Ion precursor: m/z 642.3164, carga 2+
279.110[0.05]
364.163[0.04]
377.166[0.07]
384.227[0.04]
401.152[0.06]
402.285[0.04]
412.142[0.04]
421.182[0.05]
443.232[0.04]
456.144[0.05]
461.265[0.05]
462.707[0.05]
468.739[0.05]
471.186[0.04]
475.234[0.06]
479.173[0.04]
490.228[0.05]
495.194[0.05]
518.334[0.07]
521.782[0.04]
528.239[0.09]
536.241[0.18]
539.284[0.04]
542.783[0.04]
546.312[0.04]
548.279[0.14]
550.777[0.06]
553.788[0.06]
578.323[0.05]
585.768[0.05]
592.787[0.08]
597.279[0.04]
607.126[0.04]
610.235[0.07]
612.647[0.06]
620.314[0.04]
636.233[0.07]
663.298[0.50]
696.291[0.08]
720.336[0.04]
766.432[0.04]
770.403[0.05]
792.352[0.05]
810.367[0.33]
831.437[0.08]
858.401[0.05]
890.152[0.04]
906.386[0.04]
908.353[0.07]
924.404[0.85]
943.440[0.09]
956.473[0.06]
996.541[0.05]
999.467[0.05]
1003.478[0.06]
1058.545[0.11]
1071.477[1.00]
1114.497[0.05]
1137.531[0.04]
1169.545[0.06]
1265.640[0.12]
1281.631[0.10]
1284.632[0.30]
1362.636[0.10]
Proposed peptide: VLFNFDSENAK [99%]
PTMs: none; Molecular formula: C58H86N14O19; Error: -0.9 ppm; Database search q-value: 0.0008; Protein's organism: Flavobacterium johnsoniae; Residues the ladder does not order: D6-A10
What each peak is: 663.30 -> y6, 810.37 -> y7, 924.40 -> y8, 462.71 -> y8++, 1071.48 -> y9, 536.24 -> y9++, 592.79 -> y10++, 1137.53 -> b10, 443.23 -> y4-H2O, 792.35 -> y7-H2O, 906.39 -> y8-H2O

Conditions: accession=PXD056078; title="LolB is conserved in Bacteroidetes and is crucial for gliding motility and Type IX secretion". The sample was prepared from Flavobacterium johnsoniae. Protease: trypsin. Acquisition was done on timsTOF Pro.